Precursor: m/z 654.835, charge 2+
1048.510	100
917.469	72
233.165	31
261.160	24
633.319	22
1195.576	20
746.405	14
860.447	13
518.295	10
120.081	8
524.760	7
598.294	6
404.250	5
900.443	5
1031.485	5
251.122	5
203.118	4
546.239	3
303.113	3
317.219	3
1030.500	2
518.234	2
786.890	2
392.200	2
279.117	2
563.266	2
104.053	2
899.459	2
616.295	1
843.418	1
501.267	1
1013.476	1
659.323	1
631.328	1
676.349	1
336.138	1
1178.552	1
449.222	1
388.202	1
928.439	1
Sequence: IFMGNLDNSGLK - 0.99
Elemental formula: C57H93N15O18S
Calculated monoisotopic mass: 1307.6544 Da
Backbone bonds with an ion: 9 of 11
Residues the ladder does not order: G10-K12
What each peak is: 317.219 = y3+ | 404.250 = y4+ | 518.295 = y5+ | 633.319 = y6+ | 746.405 = y7+ | 860.447 = y8+ | 917.469 = y9+ | 1048.510 = y10+ | 524.760 = y10++ | 1195.576 = y11+ | 598.294 = y11++ | 261.160 = b2+ | 392.200 = b3+ | 449.222 = b4+ | 563.266 = b5+ | 676.349 = b6+ | 501.267 = y5-NH3+ | 616.295 = y6-NH3+ | 843.418 = y8-NH3+ | 899.459 = y9-H2O+ | 900.443 = y9-NH3+ | 1030.500 = y10-H2O+ | 1031.485 = y10-NH3+ | 1178.552 = y11-NH3+ | 546.239 = b5-NH3+ | 659.323 = b6-NH3+ | 233.165 = a2+ | 251.122 = internal FM-CO | 279.117 = internal FM | 303.113 = internal MGN | 336.138 = internal FMG | 104.053 = immonium M | 120.081 = immonium F

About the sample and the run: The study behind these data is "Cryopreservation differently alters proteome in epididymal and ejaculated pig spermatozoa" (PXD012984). This one is from Sus scrofa domesticus. The study compares the proteome of fresh and frozen-thawed boar spermatozoa taken from the cauda epididymis and from the ejaculate of the same boars, which differ in how well they survive freezing. Four sperm sources (fresh and frozen-thawed, epididymal and ejaculated) were quantified by SWATH with three technical replicates each. Sample details: material: spermatozoa. Protein digestion was performed with trypsin. Data acquired on TripleTOF 5600.